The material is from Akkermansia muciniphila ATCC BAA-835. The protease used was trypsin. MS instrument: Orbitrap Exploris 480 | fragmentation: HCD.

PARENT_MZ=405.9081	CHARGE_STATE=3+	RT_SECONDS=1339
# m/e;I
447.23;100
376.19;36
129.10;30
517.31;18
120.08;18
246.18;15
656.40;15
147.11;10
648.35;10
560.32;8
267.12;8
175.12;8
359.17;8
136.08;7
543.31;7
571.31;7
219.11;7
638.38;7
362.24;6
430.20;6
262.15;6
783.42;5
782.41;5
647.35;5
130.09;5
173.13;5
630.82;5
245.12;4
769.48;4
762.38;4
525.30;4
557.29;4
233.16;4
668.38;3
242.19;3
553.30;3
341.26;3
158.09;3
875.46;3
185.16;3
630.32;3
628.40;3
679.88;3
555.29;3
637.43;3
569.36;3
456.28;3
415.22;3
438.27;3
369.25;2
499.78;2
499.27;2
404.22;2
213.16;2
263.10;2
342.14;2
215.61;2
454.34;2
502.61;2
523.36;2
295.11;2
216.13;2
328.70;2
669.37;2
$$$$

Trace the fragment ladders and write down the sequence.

Precursor m/z 405.9081 at 3+ works out to 1214.702 Da neutral mass.

Series: y; read from: C-terminus; start: water plus a proton (19.018):
y1 175.12: +156.10 = R
y2 262.15: +87.03 = S
y3 376.19: +114.04 = N
y4 447.23: +71.04 = A
y5 560.32: +113.09 = L/I
y6 647.35: +87.03 = S
y7 762.38: +115.03 = D
y8 875.46: +113.08 = L/I
MH+ exceeds the last y ion by 340.25, corresponding to a stretch that the mass alone does not identify

From a start of one proton (1.007), the b ions read from the N-terminal end:
b2 242.19: +241.18 = a gap consistent with K + L/I
b3 341.26: +99.07 = V
b4 454.34: +113.08 = L/I
b5 569.36: +115.02 = D
b6 656.40: +87.04 = S
b7 769.48: +113.08 = L/I

That gives <241.18>VLDSLANSR; these steps do not settle the rest. Mass does not tell L from I, so L stands for either.

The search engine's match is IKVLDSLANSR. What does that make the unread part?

241.18 = IK (calculated 241.179)
The whole peptide comes to 1214.698 Da, against 1214.702 measured.

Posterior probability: 0.98
What each peak is: 175.12 -> y1, 262.15 -> y2, 376.19 -> y3, 447.23 -> y4, 560.32 -> y5, 647.35 -> y6, 762.38 -> y7, 875.46 -> y8, 242.19 -> b2, 341.26 -> b3, 454.34 -> b4, 569.36 -> b5, 656.40 -> b6, 328.70 -> b6^2, 769.48 -> b7, 158.09 -> y1-17, 245.12 -> y2-17, 359.17 -> y3-17, 430.20 -> y4-17, 215.61 -> y4-17^2, 630.32 -> y6-17, 638.38 -> b6-18, 628.40 -> a6, 185.16 -> internal VL-28, 213.16 -> internal VL, 415.22 -> internal VLDS